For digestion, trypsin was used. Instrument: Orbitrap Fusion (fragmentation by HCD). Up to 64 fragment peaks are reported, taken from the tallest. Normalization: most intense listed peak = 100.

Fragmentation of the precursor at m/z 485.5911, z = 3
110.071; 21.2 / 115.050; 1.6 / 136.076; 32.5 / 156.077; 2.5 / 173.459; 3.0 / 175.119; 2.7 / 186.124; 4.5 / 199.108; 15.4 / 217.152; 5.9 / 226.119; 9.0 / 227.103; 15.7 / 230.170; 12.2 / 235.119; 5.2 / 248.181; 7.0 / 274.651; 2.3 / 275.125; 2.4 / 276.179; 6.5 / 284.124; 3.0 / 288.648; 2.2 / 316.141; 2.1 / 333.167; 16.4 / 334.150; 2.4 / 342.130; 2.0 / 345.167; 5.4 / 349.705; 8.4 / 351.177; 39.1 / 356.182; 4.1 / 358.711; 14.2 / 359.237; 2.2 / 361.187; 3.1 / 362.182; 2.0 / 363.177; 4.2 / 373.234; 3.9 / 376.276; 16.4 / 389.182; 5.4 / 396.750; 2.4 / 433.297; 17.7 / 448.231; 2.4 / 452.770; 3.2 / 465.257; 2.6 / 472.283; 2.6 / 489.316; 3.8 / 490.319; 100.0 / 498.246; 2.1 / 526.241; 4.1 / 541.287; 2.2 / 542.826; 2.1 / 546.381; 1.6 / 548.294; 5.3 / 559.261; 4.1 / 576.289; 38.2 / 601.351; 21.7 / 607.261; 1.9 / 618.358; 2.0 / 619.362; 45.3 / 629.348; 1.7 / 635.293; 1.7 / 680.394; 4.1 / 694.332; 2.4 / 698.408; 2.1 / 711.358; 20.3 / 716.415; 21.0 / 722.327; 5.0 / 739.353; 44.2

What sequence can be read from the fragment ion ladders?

Given a precursor m/z of 485.5911 and a charge of 3+, the neutral mass equals 1453.751 Da.

The y series is read from the C-terminus and starts from water plus a proton (19.018):
y1 376.276: +357.258 = K(+229.16)
y2 433.297: +57.021 = G
y3 490.319: +57.022 = G
y4 619.362: +129.043 = E
y5 716.415: +97.053 = P
From the final y ion to the whole peptide (MH+): 738.34 = a gap, not read here

Take a proton (1.007) as the start and read the b series from the N-terminus:
b ion 351.177: +350.170 = a gap, not read here
b ion 448.231: +97.054 = P
b ion 576.289: +128.058 = Q
b ion 739.353: +163.064 = Y

Partial sequence: <350.170>PQYPEGGK[+229.1629].

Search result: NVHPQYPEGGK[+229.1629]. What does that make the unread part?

350.170 Da is NVH, whose residues add up to 350.170.
Calculated mass 1453.752 Da; observed 1453.751 Da.

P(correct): 0.99
Fragment ions: 376.28 y1, 433.30 y2, 217.15 y2(2+), 490.32 y3, 619.36 y4, 716.42 y5, 358.71 y5(2+), 351.18 b3, 448.23 b4, 576.29 b5, 288.65 b5(2+), 739.35 b6, 601.35 y4-H2O, 698.41 y5-H2O, 349.71 y5-H2O(2+), 333.17 b3-H2O, 334.15 b3-NH3, 559.26 b5-NH3, 722.33 b6-NH3, 186.12 a2, 548.29 a5, 711.36 a6, 115.05 int. GG, 199.11 int. PE-CO, 226.12 int. PQ, 227.10 int. PE, 235.12 int. HP, 284.12 int. PEG, 363.18 int. HPQ, 389.18 int. PQY, 526.24 int. HPQY, 110.07 H immonium, 136.08 Y immonium, 230.17 tag ion